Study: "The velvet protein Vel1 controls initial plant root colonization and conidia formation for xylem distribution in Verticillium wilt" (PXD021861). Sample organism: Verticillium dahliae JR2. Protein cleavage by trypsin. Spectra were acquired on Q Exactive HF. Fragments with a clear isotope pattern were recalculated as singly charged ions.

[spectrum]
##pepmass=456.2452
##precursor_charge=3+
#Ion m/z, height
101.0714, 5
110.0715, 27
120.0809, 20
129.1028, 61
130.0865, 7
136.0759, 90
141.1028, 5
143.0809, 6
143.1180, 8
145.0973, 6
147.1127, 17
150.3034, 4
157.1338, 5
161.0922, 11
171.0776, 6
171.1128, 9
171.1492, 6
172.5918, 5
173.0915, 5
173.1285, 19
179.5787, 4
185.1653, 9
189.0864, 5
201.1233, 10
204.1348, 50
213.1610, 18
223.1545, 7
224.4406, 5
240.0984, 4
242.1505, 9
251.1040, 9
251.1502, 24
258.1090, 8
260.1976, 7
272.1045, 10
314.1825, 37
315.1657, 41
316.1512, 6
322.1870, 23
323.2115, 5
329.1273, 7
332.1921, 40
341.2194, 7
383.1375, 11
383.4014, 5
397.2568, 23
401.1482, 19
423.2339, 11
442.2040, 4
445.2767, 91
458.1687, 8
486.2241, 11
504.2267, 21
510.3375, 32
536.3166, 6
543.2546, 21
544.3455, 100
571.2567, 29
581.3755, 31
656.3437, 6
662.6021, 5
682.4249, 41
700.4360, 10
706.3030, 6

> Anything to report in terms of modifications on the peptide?
No, there is none to report.

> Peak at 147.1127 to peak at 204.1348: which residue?
gap=57.0221; residue=glycine (G); residue mass=57.0215

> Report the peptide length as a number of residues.
The peptide has 13 residues.

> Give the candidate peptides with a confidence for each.
1. TSSLDYGVVLQGK (99%)

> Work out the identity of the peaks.
101.07 [imm(Q)]; 129.10 [y1-H2O]; 130.09 [y1-NH3]; 136.08 [imm(Y)]; 147.11 [y1]; 161.09 [a2]; 171.08 [b2-H2O]; 173.13 [int(SL-CO)]; 185.17 [int(VL-CO)]; 189.09 [b2]; 201.12 [int(SL)]; 204.13 [y2]; 213.16 [int(VL)]; 242.15 [int(LQ)]; 258.11 [b3-H2O]; 314.18 [y3-H2O]; 315.17 [y3-NH3]; 316.15 [int(SLD)]; 332.19 [y3]; 341.22 [int(VLQ)]; 445.28 [y4]; 486.22 [b5-H2O]; 504.23 [b5]; 544.35 [y5]; 700.44 [y7]; 706.30 [b7-H2O]

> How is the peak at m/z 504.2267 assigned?
Identity of m/z 504.2267: b5 - the first 5 residues (TSSLD), charge 1+.

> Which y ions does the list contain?
y1, y2, y3, y4, y5 and y7.

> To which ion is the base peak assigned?
The ion at m/z 544.3455 is y5, corresponding to the last 5 residues (VLQGK), charge 1+.

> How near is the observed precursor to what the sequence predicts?
The expected m/z is 456.2453, making the error -0.2 ppm.